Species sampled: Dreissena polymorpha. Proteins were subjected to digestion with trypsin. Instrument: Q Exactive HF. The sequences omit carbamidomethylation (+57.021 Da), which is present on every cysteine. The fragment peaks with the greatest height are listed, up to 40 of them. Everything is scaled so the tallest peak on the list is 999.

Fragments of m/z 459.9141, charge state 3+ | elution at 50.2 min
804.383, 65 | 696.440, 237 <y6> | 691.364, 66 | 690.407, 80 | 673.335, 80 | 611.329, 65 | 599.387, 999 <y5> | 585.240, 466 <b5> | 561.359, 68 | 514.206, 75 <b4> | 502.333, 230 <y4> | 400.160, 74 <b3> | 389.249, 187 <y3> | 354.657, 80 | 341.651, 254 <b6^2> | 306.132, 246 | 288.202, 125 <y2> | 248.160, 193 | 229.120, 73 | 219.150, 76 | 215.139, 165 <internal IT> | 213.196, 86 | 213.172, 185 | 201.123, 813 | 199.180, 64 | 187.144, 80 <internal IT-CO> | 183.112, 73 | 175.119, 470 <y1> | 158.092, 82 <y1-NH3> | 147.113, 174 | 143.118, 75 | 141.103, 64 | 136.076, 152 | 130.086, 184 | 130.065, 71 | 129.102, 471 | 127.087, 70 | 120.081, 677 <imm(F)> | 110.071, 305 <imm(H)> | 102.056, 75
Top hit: DFHNAPPPITLR
Posterior probability: 0.99
Formula: C63H96N18O17
Precursor error: +0.3 ppm
Intensity explained: 55%
Backbone bonds with an ion: 9 of 11
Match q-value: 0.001
Observed mass: 1376.720 Da
Order taken from the database: D1-H3